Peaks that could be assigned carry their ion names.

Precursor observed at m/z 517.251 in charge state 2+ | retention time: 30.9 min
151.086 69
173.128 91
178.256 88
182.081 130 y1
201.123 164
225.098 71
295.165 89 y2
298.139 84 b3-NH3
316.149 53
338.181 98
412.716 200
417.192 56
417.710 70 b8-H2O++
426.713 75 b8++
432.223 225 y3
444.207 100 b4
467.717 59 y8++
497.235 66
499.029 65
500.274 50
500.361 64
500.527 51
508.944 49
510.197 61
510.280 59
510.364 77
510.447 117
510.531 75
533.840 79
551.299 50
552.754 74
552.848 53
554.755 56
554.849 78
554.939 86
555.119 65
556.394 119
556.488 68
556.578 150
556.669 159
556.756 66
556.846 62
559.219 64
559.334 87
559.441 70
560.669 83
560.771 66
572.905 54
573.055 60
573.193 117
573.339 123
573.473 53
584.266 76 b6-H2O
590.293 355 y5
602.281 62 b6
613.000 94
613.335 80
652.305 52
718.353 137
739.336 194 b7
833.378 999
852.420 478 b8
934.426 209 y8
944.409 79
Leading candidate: VSQETGHLY
Probability correct: 80%
Next best: VSEQTGHLY [15%]
These differ by one swap of neighbours.

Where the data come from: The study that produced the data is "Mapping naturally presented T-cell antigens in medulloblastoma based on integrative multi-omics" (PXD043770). The origin of the sample is Homo sapiens. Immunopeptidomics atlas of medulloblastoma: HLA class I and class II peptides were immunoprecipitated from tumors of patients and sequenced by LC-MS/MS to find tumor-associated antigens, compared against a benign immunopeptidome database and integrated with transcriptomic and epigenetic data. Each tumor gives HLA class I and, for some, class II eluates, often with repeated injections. The peptides were measured without protease digestion. Fragmentation by CID; spectra measured on Orbitrap Fusion Lumos.